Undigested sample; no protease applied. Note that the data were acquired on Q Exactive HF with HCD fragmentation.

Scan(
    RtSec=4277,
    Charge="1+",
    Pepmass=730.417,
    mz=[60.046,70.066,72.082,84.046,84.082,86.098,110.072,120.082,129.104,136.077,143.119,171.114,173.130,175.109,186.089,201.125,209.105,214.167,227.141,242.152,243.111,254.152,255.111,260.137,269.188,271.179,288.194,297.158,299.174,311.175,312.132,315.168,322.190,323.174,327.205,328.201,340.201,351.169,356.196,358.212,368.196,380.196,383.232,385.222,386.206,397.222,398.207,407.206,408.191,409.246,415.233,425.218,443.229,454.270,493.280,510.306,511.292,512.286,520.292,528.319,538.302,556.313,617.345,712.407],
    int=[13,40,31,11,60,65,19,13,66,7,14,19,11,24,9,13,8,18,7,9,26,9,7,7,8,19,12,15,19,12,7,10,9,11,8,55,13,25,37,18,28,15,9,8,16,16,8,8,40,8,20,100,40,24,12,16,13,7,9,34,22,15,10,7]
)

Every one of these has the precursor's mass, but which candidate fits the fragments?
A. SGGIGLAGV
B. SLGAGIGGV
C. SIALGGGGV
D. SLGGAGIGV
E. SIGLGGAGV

Option D: SLGGAGIGV.

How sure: 99%
Explained peaks:
60.046,a1
72.082,Imm-V
86.098,Imm-L/I
173.130,a2
175.109,y2
186.089,internal GGA
201.125,b2
242.152,internal AGI
243.111,internal GGAG
288.194,y3
297.158,b4-H2O
299.174,internal LGGA
315.168,b4
327.205,y4-H2O
358.212,a5
368.196,b5-H2O
386.206,b5
415.233,a6
425.218,b6-H2O
443.229,b6
528.319,a7
538.302,b7-H2O
556.313,b7
712.407,parent-H2O